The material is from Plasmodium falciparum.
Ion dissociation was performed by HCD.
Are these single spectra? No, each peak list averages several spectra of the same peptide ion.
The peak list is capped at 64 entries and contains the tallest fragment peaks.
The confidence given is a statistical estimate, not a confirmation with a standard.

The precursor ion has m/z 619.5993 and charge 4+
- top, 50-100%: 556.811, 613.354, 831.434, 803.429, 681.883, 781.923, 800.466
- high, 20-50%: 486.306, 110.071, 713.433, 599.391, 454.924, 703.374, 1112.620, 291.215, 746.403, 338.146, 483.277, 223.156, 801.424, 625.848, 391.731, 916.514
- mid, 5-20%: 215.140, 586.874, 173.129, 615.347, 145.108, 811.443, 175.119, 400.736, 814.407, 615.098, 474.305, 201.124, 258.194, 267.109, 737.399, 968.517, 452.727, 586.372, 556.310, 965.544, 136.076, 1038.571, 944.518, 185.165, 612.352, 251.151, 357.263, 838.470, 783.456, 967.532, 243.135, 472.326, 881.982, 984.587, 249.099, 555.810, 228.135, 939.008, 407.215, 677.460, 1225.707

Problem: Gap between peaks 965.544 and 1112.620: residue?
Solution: The peaks are 147.076 apart, matching phenylalanine (F) with residue mass 147.068.

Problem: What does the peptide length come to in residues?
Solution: The peptide has 17 residues.

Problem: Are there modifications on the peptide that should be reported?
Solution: Yes. Reportable: an iTRAQ 4-plex tag on the N-terminus, carbamidomethylation on C13, an iTRAQ 4-plex tag on K16 and an iTRAQ 4-plex tag on K17.

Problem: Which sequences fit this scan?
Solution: [iTRAQ4plex]-LVELNSLAEHIFC[Carbamidomethyl]QNK[iTRAQ4plex]K[iTRAQ4plex]
Posterior probability: 0.99

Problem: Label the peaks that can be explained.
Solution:
m/z 291.215: y1
m/z 677.460: y3
m/z 965.544: y5
m/z 483.277: y5++
m/z 1112.620: y6
m/z 556.811: y6++
m/z 1225.707: y7
m/z 613.354: y7++
m/z 681.883: y8++
m/z 454.924: y8+++
m/z 746.403: y9++
m/z 781.923: y10++
m/z 838.470: y11++
m/z 881.982: y12++
m/z 939.008: y13++
m/z 258.194: b1
m/z 357.263: b2
m/z 486.306: b3
m/z 599.391: b4
m/z 713.433: b5
m/z 800.466: b6
m/z 984.587: b8
m/z 625.848: b10++
m/z 737.399: y9-H2O++
m/z 615.098: p-H2O++++
m/z 615.347: p-NH3++++
m/z 173.129: int SL-CO
m/z 201.124: int SL
m/z 215.140: int EL-CO
m/z 223.156: int HI-CO
m/z 228.135: int LN
m/z 243.135: int EL
m/z 249.099: int EH-H2O
m/z 251.151: int HI
m/z 267.109: int EH
m/z 338.146: int AEH
m/z 110.071: Imm-H
m/z 145.108: intact tag

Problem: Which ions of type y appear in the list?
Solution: y1, y3, y5, y6, y7, y8, y9, y10, y11, y12 and y13.

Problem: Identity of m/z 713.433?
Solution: m/z 713.433 is b5: the first 5 residues (LVELN), charge 1+.

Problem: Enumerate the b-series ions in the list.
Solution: b1, b2, b3, b4, b5, b6, b8 and b10.